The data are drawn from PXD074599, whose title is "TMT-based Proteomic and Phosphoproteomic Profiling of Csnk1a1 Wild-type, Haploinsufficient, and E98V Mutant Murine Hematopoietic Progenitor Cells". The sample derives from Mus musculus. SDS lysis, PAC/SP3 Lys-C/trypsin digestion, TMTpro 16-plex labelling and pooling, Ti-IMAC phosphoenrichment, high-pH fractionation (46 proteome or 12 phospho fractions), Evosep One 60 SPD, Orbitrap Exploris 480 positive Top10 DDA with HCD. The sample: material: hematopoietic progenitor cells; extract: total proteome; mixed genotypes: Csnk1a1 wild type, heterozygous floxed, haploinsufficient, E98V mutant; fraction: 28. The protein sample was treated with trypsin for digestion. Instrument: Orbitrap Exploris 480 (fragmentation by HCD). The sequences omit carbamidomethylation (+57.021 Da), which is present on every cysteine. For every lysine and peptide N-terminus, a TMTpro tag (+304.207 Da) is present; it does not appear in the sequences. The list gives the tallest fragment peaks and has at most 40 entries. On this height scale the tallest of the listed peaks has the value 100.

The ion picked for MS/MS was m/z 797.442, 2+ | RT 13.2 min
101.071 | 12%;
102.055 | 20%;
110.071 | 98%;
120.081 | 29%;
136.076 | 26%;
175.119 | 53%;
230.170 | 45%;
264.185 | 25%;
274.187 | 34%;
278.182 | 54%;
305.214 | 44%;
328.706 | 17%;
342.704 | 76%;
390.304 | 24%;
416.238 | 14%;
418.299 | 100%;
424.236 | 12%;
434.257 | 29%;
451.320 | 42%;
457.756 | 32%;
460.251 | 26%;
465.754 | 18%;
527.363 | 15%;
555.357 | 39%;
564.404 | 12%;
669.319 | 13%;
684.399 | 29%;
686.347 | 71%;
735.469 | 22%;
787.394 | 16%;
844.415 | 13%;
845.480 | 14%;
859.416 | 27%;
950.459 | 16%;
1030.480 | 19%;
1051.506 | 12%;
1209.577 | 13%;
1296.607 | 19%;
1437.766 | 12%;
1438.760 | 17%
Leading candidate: EYFDGNLK [95%]
Modifications: only the fixed ones
Formula: C61[13C]14H114N12[15N]4O21
Intensity explained: 22%
Bond coverage: 4 of 7
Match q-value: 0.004
Species: Mus musculus
Peak labels: 102.06 E immonium, 120.08 F immonium, 136.08 Y immonium, 305.21 whole tag, 434.26 b1, 451.32 y1, 564.40 y2, 735.47 y4, 859.42 b4, 1030.48 b6